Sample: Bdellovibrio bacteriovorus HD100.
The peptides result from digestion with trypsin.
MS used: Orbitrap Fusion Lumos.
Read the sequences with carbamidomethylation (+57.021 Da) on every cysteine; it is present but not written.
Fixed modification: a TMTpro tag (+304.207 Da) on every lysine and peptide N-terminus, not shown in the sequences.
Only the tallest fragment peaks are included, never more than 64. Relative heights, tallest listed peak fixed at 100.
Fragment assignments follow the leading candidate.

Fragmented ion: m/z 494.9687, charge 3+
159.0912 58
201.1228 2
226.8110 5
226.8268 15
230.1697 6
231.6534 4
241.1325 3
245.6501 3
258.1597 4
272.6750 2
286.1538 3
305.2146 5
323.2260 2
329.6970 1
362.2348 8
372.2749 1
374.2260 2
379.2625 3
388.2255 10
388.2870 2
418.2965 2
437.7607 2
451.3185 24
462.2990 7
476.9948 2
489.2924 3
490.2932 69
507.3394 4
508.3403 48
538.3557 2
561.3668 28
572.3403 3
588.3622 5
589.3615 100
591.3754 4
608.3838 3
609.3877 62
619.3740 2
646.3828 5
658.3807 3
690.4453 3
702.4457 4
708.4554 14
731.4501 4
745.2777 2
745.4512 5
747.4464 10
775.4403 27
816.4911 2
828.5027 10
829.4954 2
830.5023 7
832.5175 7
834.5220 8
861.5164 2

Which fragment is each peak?
159.0912: imm(W)
201.1228: int. VT
258.1597: int. VW-CO
286.1538: int. VW
305.2146: cleaved tag
362.2348: b1
451.3185: y1
462.2990: a2
489.2924: p-NH3^3
490.2932: b2
508.3403: y2
561.3668: a3
572.3403: b3-NH3
589.3615: b3
591.3754: y3-H2O
609.3877: y3
690.4453: y4-H2O
708.4554: y4
747.4464: a4
775.4403: b4

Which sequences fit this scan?
* GQVWVTGK | 99%

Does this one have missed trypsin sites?
No missed cleavages.

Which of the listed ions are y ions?
y1, y2, y3 and y4.

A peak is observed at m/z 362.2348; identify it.
m/z 362.2348 = b1; the first residue (G), charge 1+.